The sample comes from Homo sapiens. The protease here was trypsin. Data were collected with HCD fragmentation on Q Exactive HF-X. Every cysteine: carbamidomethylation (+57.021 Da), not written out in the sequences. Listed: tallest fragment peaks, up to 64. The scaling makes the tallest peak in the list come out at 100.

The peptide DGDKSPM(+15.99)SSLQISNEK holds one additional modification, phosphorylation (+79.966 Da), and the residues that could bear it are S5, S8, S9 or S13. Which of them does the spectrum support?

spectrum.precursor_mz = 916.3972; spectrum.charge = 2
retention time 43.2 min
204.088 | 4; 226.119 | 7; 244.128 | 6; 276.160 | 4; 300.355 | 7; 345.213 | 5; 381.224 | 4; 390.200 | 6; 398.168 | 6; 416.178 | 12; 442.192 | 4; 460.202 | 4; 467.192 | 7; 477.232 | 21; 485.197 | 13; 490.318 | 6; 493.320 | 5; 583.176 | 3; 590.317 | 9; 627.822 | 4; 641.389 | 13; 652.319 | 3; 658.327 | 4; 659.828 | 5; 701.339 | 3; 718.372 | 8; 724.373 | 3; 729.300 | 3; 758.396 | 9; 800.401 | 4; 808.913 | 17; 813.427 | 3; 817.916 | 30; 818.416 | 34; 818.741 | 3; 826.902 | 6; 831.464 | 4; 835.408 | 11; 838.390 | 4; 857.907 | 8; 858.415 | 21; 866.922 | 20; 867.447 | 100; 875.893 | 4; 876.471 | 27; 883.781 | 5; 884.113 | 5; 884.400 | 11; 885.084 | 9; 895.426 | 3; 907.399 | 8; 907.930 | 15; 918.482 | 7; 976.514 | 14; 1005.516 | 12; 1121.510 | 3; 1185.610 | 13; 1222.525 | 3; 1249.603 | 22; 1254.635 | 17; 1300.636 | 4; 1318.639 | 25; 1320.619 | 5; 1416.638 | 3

Putting the modification on S5 matches b5 at 583.176, y9 at 1005.516 and y11 at 1249.603; putting it on S8 does not. It is S5, and not S9, that fits y8 at 918.482, y9 at 1005.516 and y11 at 1249.603. Putting the modification on S5 matches y4 at 477.232, y9 at 1005.516 and y11 at 1249.603; putting it on S13 does not. The residue carrying it is S5: DGDKS(+79.97)PM(+15.99)SSLQISNEK.

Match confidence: firm
Annotation: 276.160 [y2], 390.200 [y3], 398.168 [b4-H2O], 416.178 [b4], 460.202 [y4-NH3], 477.232 [y4], 485.197 [b5-H3PO4], 583.176 [b5], 590.317 [y5], 659.828 [y12-H3PO4(2+)], 701.339 [y6-NH3], 718.372 [y6], 729.300 [b7-H3PO4], 831.464 [y7], 884.400 [parent-CH4SO(2+)], 907.399 [parent-H2O(2+)], 918.482 [y8], 1005.516 [y9], 1185.610 [y11-CH4SO], 1249.603 [y11], 1318.639 [y12-H3PO4]